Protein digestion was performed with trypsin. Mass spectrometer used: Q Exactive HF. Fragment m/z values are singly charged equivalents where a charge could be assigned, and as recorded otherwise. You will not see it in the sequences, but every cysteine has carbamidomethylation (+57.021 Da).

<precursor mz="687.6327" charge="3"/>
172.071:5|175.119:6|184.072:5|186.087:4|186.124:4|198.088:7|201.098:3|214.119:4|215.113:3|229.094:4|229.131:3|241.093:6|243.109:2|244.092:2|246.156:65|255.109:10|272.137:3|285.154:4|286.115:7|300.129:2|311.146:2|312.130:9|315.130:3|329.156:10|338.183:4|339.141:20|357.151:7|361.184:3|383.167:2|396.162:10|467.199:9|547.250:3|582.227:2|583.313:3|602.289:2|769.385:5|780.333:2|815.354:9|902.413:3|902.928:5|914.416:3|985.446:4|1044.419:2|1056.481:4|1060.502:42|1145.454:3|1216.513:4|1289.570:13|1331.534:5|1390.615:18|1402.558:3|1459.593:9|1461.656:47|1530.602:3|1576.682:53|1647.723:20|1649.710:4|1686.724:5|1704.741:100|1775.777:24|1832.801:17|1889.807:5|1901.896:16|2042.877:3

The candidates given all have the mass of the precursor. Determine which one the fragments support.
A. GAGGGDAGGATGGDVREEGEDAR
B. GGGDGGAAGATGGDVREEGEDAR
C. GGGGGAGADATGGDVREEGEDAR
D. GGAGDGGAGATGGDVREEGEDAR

GGGGGAGADATGGDVREEGEDAR, choice C. The number of matched b and y ions is 11 for A, 10 for B, 18 for C and 10 for D.

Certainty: near certain, 99%
Fragment ions: 175.12 [y1] | 246.16 [y2] | 361.18 [y3] | 547.25 [y5] | 1060.50 [y9] | 1289.57 [y12] | 1390.62 [y13] | 1461.66 [y14] | 1576.68 [y15] | 1647.72 [y16] | 1704.74 [y17] | 1775.78 [y18] | 1832.80 [y19] | 1889.81 [y20] | 172.07 [b3] | 229.09 [b4] | 286.12 [b5] | 357.15 [b6] | 229.13 [y2-NH3] | 780.33 [y15-NH3 2+] | 815.35 [y16-H2O 2+] | 1686.72 [y17-H2O] | 339.14 [b6-H2O] | 396.16 [b7-H2O] | 467.20 [b8-H2O] | 582.23 [b9-H2O] | 201.10 [a4] | 329.16 [a6] | 186.09 [GGA internal] | 243.11 [GGGA internal] | 244.09 [GAD internal] | 315.13 [AGAD internal]